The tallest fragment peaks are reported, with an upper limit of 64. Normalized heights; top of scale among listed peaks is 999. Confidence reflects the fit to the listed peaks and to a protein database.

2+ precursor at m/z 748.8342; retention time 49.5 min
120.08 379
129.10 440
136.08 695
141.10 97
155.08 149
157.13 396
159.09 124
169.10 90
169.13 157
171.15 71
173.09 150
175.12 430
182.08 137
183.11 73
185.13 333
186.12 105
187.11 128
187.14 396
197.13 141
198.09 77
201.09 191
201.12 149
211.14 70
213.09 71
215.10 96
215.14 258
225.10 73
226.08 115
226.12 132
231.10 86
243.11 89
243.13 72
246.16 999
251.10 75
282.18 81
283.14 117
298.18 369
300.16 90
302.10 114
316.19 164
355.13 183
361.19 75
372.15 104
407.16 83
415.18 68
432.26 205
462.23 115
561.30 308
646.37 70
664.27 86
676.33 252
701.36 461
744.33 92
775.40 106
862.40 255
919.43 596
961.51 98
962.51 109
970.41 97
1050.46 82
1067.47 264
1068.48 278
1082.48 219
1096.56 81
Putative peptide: LADDYGWDVTDAR
Confidence: high, 99%
Modifications: none | Molecular formula: C65H93N17O24 | Calculated mass: 1495.6579 Da | Share of listed intensity explained: 43% | Cleavages seen: 11 of 12 | Termini: one end was not made by the enzyme | Residues whose order the peaks leave open: L1-A2
Marked peaks:
246.16,y2
136.08,Y immonium
919.43,y8
175.12,y1
157.13,a2
185.13,b2
561.30,y5
862.40,y7
676.33,y6
201.12,int. VT
187.11,int. DV-CO
159.09,W immonium
462.23,y4
302.10,int. ADD
215.10,int. DV
300.16,b3
361.19,y3
183.11,int. VT-H2O
415.18,b4

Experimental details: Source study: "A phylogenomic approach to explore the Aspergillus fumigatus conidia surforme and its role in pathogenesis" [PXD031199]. Sample conditions: material: conidial surface peptides (trypsin shaving); medium: potato dextrose agar. Protein digestion was performed with trypsin. The instrument in this experiment was Q Exactive HF.